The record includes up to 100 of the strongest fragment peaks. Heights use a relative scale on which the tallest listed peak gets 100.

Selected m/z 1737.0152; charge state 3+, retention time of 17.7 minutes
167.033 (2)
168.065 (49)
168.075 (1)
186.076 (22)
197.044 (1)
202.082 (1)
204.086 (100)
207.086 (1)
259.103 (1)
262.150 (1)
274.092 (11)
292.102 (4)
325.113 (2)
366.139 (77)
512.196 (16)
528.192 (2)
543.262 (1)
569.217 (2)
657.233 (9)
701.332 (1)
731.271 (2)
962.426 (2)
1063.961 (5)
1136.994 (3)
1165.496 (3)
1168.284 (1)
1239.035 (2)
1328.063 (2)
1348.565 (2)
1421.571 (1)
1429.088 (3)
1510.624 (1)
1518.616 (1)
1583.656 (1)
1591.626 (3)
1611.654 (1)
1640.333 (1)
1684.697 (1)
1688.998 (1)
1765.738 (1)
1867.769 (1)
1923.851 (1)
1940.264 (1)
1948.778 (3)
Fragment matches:
y_2	262.15
y_5	543.26
y_7	701.33
b_2	202.08
b_3	259.10
HexNAc-2H2O	168.07
HexNAc-H2O	186.08
HexNAc	204.09
NeuAc-H2O	274.09
NeuAc	292.10
HexHexNAc	366.14
HexHexNAcFuc	512.20
Hex2HexNAc	528.19
HexHexNAcNeuAc	657.23
Y0++	962.43
Y1++	1063.96
Y1+Fuc++	1136.99
Y2++	1165.50
Candidate: NSGLYTC[Carbamidomethyl]QAN[Glycan:HexNAc7Hex7Fuc1NeuAc2]NSASGHSR isolated at M+1 [90%]
Elemental formula: C201H323N37O120S
Calculated monoisotopic mass: 5207.0031 Da
Bond coverage: 5 of 17
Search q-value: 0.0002
Precursor neutral mass: 5208.024 Da (M+1 peak)
Order not shown by the fragments: N1-S2, L4-N11, S12-A13, S14-H16, S17-R18

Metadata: Cleaved with trypsin. Peptides were fragmented with HCD.